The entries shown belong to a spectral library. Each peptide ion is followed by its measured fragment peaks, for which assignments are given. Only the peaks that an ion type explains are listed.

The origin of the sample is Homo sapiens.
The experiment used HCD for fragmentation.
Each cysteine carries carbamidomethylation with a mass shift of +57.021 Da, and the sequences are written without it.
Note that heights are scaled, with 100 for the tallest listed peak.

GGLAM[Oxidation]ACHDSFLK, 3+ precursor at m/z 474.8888
110.07	32	imm(H)
115.05	24	b2
120.08	62	imm(F)
129.10	100	y1-H2O
130.09	63	y1-NH3
143.12	57	int(GL-CO)
147.11	99	y1
171.11	14	int(GL)
200.14	12	a3
219.08	24	int(AM[Oxidation])
228.13	31	b3
260.20	28	y2
453.72	10	y7++
489.23	21	y8++
494.30	18	y4
566.27	28	y10-CH4SO++
598.26	23	y10++
609.32	17	y5
746.38	28	y6
906.41	18	y7
977.45	30	y8
Assignment confidence: 0.99

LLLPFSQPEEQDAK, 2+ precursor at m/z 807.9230
120.08	5	imm(F)
129.10	5	y1-H2O
147.11	5	y1
183.15	4	int(LP-CO)
199.18	69	a2
211.14	5	int(LP)
216.10	4	int(SQ)
217.13	42	int(PF-CO)
218.15	13	y2
227.18	87	b2
245.13	22	int(PF)
314.15	5	int(PFS-H2O)
332.16	15	int(PFS)
333.18	5	y3
340.26	4	b3
356.15	7	int(PEE)
444.21	3	y4-NH3
460.22	18	int(PFSQ)
461.24	9	y4
484.20	8	int(QPEE)
590.28	15	y5
599.23	21	int(PEEQD)
638.30	15	y11++
670.27	6	int(PEEQDA)
719.32	4	y6
798.36	6	y7-H2O
799.35	3	y7-NH3
816.37	100	y7
926.42	5	y8-H2O
927.41	11	y8-NH3
944.43	5	y8
1031.47	33	y9
1178.53	15	y10
1275.59	45	y11
1388.67	3	y12
Assignment confidence: 0.99